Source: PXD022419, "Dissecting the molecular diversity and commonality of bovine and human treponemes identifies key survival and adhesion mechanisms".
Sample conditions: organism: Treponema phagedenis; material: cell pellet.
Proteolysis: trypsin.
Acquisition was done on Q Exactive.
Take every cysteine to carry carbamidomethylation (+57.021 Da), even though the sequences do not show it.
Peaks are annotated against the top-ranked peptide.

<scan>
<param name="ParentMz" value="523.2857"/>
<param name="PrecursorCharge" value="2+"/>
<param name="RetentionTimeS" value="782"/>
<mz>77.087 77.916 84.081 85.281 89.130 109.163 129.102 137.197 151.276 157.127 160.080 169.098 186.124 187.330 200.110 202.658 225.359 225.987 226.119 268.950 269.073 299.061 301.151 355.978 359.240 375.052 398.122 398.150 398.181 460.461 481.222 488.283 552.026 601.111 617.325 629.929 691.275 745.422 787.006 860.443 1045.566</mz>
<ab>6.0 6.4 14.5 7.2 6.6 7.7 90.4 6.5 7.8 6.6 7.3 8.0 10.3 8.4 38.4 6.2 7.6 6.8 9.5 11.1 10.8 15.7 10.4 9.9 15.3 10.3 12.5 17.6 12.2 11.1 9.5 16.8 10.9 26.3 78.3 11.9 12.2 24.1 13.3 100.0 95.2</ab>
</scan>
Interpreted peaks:
ion	m/z
immonium K-NH3	84.081
b2-NH3	169.098
b2	186.124
b3	301.151
y3	359.240
y4	488.283
y5	617.325
y6	745.422
y7	860.443
precursor	1045.566
Putative IDs:
#1 GKDKEEALR (confidence 99%)
PTMs: none
Elemental formula: C43H76N14O16
Error: +0.5 ppm
Explained intensity: 47%
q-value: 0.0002
Neutral mass: 1044.557 Da
Stretches of unproven order: G1-K2, A7-R9